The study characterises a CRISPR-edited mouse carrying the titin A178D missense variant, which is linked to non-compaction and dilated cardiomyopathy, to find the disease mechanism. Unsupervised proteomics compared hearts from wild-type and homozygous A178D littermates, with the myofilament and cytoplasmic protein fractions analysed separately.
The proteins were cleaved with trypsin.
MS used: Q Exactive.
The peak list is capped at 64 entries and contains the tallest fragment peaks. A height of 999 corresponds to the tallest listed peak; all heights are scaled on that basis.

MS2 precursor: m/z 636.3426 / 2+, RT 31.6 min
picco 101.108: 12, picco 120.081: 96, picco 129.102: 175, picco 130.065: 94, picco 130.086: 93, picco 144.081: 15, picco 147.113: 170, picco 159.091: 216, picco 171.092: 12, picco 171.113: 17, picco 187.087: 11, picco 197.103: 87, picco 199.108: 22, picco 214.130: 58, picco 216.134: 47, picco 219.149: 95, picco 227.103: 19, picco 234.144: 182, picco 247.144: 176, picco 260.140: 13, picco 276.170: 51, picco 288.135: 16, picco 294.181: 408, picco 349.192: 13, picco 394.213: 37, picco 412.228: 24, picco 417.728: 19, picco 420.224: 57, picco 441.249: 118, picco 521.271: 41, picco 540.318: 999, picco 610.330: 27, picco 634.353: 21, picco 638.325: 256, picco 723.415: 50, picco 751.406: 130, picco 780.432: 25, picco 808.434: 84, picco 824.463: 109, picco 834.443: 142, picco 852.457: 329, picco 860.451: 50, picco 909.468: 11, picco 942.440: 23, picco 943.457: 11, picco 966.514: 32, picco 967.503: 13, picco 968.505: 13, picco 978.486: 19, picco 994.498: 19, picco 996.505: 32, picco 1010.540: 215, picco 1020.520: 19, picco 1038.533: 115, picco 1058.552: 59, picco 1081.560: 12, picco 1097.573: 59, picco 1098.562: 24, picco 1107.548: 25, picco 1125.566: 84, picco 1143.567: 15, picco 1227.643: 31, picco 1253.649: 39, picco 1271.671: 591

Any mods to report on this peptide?
No, nothing to report.

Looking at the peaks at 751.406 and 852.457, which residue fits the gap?
A residue mass of 101.048, that of threonine (T), matches the observed gap of 101.051.

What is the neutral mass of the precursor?
From (m/z − 1.00728) × 2 we get 1270.671 Da.

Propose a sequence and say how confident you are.
GRPTPEITWSK - 99%

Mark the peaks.
147.113 = y1 | 234.144 = y2 | 420.224 = y3 | 521.271 = y4 | 634.353 = y5 | 860.451 = y7 | 1058.552 = y9 | 214.130 = b2 | 412.228 = b4 | 638.325 = b6 | 751.406 = b7 | 852.457 = b8 | 1038.533 = b9 | 1125.566 = b10 | 129.102 = y1-H2O | 130.086 = y1-NH3 | 216.134 = y2-H2O | 197.103 = b2-NH3 | 834.443 = b8-H2O | 417.728 = b8-H2O++ | 1020.520 = b9-H2O | 1107.548 = b10-H2O | 610.330 = a6 | 723.415 = a7 | 824.463 = a8 | 1010.540 = a9 | 1097.573 = a10 | 1271.671 = parent | 101.108 = K immonium | 159.091 = W immonium

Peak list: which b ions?
b2, b4, b6, b7, b8, b9 and b10.